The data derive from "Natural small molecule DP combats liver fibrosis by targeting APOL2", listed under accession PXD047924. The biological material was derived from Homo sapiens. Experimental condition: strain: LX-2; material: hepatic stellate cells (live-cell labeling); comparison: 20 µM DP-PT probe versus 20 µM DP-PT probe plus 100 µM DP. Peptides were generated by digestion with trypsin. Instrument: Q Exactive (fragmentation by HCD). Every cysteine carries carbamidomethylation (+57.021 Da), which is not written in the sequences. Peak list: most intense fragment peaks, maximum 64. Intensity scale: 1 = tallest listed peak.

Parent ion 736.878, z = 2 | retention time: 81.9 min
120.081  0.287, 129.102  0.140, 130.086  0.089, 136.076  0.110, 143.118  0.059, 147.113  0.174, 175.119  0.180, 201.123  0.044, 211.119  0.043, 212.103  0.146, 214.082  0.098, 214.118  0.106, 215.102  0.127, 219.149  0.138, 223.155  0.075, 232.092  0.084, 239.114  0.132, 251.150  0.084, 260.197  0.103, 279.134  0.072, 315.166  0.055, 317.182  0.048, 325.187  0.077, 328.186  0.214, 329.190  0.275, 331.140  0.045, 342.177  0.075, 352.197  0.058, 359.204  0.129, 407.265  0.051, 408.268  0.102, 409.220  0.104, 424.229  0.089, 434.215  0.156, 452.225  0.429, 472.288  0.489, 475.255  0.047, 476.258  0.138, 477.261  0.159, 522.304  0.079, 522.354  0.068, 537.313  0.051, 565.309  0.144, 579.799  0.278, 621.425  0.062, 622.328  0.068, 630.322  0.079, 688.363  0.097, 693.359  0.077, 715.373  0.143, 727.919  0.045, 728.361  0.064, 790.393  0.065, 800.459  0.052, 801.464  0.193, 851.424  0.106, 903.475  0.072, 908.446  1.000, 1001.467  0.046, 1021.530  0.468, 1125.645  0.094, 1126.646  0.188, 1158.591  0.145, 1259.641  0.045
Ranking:
  [Carbamyl]-GITHIGYTDLPSR	high
Explained intensity: 56%; Taxon: Homo sapiens; Order not shown by the fragments: G1-I2, T8-D9, P11-S12
Peaks accounted for:
  908.446 y8
  472.288 y4
  1021.530 y9
  452.225 b4
  579.799 y10 2+
  175.119 y1
  434.215 b4-H2O
  1158.591 y10
  565.309 b5
  239.114 int. TH
  359.204 y3
  136.076 Y immonium
  214.118 b2
  851.424 y7
  409.220 int. THIG
  688.363 y6
  424.229 a4
  251.150 int. HI
  630.322 y11 2+
  342.177 y3-NH3
  223.155 int. HI-CO
  622.328 b6
  728.361 precursor-NH3 2+
  352.197 int. ITH
  315.166 b3
  537.313 a5
  1001.467 b9
  1259.641 y11
  211.119 int. TH-CO